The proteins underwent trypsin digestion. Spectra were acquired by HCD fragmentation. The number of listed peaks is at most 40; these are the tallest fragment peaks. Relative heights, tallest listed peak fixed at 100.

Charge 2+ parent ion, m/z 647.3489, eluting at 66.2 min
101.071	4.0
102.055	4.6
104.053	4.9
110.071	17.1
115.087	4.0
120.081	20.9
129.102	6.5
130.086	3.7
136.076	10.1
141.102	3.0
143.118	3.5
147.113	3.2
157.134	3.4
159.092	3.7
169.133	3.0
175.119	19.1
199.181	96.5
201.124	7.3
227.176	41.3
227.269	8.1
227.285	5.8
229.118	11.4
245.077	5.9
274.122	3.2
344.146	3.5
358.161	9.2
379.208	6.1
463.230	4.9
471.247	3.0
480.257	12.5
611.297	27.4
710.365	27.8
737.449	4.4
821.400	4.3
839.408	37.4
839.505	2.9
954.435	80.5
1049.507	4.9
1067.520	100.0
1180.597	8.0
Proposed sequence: LIIDEVMTGFR [99%]
PTMs: none
Chemical formula: C58H96N14O17S
Mass error: +2.6 ppm
Bonds covered: 9 of 10
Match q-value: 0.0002
Order taken from the database: G9-F10
Fragment annotation: 102.055 (immonium E), 104.053 (immonium M), 120.081 (immonium F), 175.119 (y1), 199.181 (a2), 201.124 (int(ID-28)), 227.176 (b2), 229.118 (int(ID)), 245.077 (int(DE)), 344.146 (int(DEV)), 358.161 (int(IDE)), 379.208 (y3), 463.230 (y4-17), 471.247 (int(IIDE)), 480.257 (y4), 611.297 (y5), 710.365 (y6), 821.400 (y7-18), 839.408 (y7), 954.435 (y8), 1049.507 (y9-18), 1067.520 (y9), 1180.597 (y10)